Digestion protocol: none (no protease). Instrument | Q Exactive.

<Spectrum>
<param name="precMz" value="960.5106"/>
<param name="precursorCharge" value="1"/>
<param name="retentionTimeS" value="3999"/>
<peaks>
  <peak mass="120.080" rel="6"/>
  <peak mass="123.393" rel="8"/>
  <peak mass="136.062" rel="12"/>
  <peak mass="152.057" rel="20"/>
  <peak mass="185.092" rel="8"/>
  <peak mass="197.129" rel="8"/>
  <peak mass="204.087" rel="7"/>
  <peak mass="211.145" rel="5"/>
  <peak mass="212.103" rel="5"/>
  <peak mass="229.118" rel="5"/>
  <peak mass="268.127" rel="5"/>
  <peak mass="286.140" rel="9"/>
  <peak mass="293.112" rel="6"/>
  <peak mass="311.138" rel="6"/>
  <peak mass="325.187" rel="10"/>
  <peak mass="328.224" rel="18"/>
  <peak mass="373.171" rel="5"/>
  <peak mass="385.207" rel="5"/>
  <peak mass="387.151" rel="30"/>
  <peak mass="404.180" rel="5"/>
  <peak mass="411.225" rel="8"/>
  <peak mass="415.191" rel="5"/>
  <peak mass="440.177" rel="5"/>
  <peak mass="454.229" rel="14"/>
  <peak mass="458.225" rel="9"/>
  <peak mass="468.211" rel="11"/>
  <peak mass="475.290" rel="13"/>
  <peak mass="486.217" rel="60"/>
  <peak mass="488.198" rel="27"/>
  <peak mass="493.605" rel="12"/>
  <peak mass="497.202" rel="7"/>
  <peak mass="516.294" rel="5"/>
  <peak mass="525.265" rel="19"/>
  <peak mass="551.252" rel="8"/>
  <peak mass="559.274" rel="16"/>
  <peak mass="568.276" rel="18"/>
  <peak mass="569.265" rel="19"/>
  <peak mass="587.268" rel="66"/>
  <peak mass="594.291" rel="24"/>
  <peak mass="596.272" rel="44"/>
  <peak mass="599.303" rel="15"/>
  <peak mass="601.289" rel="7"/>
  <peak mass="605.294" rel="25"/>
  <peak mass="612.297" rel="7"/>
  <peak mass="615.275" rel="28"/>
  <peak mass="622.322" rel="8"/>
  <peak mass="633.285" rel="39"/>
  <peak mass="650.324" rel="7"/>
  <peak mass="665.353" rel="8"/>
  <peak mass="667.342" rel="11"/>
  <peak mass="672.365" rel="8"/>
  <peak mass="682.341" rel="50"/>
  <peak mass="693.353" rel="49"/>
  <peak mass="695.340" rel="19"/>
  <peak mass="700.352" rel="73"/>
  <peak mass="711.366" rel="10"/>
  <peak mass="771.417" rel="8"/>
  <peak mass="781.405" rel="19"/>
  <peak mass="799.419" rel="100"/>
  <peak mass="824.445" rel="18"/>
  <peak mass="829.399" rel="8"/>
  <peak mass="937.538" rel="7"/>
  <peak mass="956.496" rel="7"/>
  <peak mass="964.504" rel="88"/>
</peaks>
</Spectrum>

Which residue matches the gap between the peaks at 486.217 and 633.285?
That is a gap of 147.068, so it matches phenylalanine (F) (residue mass 147.068).

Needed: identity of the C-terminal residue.
Leucine or isoleucine, i.e. L/I.

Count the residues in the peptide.
Residue count: 9.

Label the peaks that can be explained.
- immonium F, 120.080
- b2, 185.092
- b3, 286.140
- y3, 328.224
- b4, 415.191
- a5, 458.225
- b5-H2O, 468.211
- y4, 475.290
- b5, 486.217
- a6, 605.294
- b6-H2O, 615.275
- b6, 633.285
- b8, 829.399

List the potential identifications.
SPTEAFPVL
Confidence: 99%

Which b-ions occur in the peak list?
b2, b3, b4, b5, b6 and b8.

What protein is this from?
Mitochondrial import receptor subunit TOM40 homolog (TOMM40, O96008), residues 142 to 150.

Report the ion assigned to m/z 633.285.
At m/z 633.285: b6, corresponding to the first 6 residues (SPTEAF), charge 1+.